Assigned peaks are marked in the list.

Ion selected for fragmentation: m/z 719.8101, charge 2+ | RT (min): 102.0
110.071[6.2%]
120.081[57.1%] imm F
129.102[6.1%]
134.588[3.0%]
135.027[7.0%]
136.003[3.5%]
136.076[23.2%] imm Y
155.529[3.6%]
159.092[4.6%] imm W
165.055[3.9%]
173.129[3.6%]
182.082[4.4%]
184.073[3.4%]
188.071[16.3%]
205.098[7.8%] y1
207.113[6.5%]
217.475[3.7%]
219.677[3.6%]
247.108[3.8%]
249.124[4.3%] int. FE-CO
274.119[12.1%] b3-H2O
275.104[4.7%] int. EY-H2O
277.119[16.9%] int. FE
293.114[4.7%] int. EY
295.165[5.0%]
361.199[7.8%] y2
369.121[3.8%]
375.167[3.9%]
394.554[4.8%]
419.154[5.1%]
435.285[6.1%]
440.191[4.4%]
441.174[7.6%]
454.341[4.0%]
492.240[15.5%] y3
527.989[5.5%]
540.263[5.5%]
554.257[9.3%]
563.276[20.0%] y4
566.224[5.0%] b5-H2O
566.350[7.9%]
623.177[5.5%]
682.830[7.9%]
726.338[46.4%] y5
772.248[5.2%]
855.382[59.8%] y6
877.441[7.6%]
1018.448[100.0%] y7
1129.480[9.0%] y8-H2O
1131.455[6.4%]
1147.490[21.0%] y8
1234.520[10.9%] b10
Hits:
* GSFEYEYAMRW (prob. 0.99)
Modified residues: none
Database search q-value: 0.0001
From protein: Non-POU domain-containing octamer-binding protein (NONO, Q15233)
Position in protein: 261-271
Taxon: Homo sapiens
Stretches of unproven order: G1-F3

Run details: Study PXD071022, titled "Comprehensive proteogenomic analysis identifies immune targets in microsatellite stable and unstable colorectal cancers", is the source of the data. The sample comes from Homo sapiens. Sample details: material: primary tumor tissue (colon); clinical group: colorectal adenocarcinoma; extract: HLA class I peptides (W6/32 immunoprecipitation). Measurement was carried out with no protease digestion. The experiment used Orbitrap Ascend as its mass spectrometer.